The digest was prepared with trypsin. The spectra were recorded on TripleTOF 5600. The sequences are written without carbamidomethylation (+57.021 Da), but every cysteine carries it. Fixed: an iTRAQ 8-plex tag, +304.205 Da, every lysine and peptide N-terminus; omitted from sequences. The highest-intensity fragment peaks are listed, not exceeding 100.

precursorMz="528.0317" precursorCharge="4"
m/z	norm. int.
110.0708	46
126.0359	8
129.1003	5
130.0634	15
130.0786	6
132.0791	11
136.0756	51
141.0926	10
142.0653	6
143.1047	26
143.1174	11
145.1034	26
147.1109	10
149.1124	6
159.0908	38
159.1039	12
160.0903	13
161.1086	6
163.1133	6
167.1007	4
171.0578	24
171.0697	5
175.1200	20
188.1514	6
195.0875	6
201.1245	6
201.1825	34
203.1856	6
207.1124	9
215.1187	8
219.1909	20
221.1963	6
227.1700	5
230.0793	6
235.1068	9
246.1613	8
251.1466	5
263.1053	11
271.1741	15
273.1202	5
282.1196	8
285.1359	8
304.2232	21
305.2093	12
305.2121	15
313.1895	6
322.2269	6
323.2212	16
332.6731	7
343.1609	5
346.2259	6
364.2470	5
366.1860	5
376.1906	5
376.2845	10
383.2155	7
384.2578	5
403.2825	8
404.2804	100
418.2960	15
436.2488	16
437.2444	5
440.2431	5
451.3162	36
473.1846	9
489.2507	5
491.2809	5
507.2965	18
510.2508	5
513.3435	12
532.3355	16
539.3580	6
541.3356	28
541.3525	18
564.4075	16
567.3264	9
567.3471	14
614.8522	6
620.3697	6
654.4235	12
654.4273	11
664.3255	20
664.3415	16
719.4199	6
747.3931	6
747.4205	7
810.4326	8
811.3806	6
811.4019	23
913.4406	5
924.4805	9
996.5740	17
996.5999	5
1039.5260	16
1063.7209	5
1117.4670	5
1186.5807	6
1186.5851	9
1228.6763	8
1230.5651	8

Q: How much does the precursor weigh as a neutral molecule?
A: Computed: 2108.098 Da. Method: (m/z − 1.00728) × 4.

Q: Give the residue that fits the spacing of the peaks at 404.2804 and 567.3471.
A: Difference 163.0667, in line with tyrosine (Y) (residue mass 163.0633).

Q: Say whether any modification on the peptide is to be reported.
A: No, nothing to report.

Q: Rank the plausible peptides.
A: VYADGIFDLFHSGHAR 0.90

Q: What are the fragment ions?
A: 175.1200 is y1+ | 383.2155 is y3+ | 440.2431 is y4+ | 664.3255 is y6+ | 332.6731 is y6++ | 811.4019 is y7+ | 924.4805 is y8+ | 1039.5260 is y9+ | 1186.5807 is y10+ | 404.2804 is b1+ | 567.3471 is b2+ | 810.4326 is b5+ | 366.1860 is y3-NH3+ | 510.2508 is y5-NH3+ | 620.3697 is b3-H2O+ | 376.2845 is a1+ | 539.3580 is a2+ | 282.1196 is internal HSG | 376.1906 is internal IFD | 110.0708 is imm. H | 136.0756 is imm. Y | 305.2121 is whole tag

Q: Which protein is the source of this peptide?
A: Choline-phosphate cytidylyltransferase A (Pcyt1a, P49586), residues 79 to 94; the same sequence is also encoded elsewhere (other genes: 1).

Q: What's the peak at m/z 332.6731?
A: At m/z 332.6731 the ion is y6++, which denotes the last 6 residues (HSGHAR), charge 2+.

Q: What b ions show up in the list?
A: b1, b2 and b5.